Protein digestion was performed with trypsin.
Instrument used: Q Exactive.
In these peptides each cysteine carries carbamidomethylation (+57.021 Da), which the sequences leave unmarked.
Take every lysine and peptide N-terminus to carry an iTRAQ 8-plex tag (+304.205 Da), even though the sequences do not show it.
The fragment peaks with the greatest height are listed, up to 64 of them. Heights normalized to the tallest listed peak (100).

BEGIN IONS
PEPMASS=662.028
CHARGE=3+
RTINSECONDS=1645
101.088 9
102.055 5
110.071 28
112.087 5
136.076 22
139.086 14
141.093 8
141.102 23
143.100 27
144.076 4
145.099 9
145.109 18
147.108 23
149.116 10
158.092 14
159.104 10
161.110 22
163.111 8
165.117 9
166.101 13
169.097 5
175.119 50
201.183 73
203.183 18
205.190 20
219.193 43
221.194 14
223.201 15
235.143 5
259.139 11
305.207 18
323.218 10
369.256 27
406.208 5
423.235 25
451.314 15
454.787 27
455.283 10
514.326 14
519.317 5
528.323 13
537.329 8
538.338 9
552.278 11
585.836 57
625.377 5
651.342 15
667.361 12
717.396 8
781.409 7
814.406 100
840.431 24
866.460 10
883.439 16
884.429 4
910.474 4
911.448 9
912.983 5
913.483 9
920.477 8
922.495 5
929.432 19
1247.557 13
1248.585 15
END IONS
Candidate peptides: {"KGNFN(deam)YVEFTR": "99%"}
Mods: deamidation on N5 | Molecular formula: C77[13C]14H138N22[15N]2O25 | Calculated monoisotopic mass: 1983.0675 Da | Explained intensity: 41% | Measured neutral mass: 1983.062 Da | Order not fixed by the main ion series: G2-N3, F9-T10
Identified fragments:
y6: 814.406
b5++: 585.836
y1: 175.119
b1++: 369.256
b3++: 454.787
y3: 423.235
Y immonium: 136.076
y7: 929.432
y5: 651.342
y1-NH3: 158.092
y10: 1247.557
b4++: 528.323
b6++: 667.361
y4: 552.278
y2-NH3: 259.139
b8++: 781.409
R-NH3 immonium: 112.087
y3-NH3: 406.208
E immonium: 102.055
b4-H2O++: 519.317